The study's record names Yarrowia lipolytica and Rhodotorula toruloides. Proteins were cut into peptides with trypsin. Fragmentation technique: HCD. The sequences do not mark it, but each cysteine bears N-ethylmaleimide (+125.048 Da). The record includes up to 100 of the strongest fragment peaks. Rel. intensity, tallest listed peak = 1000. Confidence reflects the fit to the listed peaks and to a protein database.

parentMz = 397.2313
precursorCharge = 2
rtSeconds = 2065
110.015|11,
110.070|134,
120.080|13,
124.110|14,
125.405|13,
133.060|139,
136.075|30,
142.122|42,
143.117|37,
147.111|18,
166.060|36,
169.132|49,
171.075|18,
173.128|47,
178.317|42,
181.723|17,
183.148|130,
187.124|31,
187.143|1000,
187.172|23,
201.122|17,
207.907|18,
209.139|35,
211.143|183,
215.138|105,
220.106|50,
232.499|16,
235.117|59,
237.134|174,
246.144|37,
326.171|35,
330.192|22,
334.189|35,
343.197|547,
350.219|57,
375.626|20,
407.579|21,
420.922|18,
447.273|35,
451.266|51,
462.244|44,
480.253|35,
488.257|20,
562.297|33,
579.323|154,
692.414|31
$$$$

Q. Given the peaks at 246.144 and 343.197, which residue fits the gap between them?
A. Spacing 97.053 -> proline (P), residue mass 97.053.

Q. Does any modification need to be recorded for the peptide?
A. No reportable modification.

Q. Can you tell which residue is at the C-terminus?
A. Asparagine, i.e. N.

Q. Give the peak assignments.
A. 133.060 y1 +N, 246.144 y2 +L, 343.197 y3 +P, 480.253 y4 +H, 579.323 y5 +V, 692.414 y6 +I, 215.138 b2 +TI, 451.266 b4 +VH, 326.171 y3-NH3, 462.244 y4-H2O, 562.297 y5-NH3, 187.143 a2, 183.148 int PL-CO, 209.139 int VH-CO, 211.143 int PL, 235.117 int HP, 237.134 int VH, 350.219 int IVH, 110.070 immonium H

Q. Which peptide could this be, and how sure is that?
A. TIVHPLN
Confidence: almost certain, 99%

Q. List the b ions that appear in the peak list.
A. b2 and b4.

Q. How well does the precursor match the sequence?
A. From the calculated m/z, 397.2320, an error of -1.7 ppm follows.